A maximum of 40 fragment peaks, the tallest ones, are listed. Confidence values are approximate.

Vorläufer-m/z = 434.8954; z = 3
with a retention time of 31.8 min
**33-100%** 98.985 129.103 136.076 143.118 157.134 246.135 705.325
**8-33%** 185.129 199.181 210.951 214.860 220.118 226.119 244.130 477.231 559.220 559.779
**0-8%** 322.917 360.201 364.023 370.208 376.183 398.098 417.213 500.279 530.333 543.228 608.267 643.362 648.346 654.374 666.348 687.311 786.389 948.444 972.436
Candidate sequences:
  ALGLDKPMTNDK 0.99
Mods: none
Elemental formula: C55H95N15O19S
Precursor mass error: -0.4 ppm
Explained intensity: 50%
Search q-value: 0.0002
Protein's organism: Plasmodium falciparum
Measured neutral mass: 1301.664 Da
Peak labels: y1-H2O 129.10, a2 157.13, b2 185.13, y2-H2O 244.13, y3 376.18, y7 2+ 417.21, y4 477.23, int PMTND 559.22, y10 2+ 559.78, y5 608.27, y6-H2O 687.31, y6 705.33, y8 948.44

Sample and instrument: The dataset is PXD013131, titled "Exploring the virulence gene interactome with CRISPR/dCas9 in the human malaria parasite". Material from Plasmodium falciparum 3D7 was analysed. Sample details: strain: 3D7. Digest: trypsin. Acquired on Q Exactive HF-X with HCD.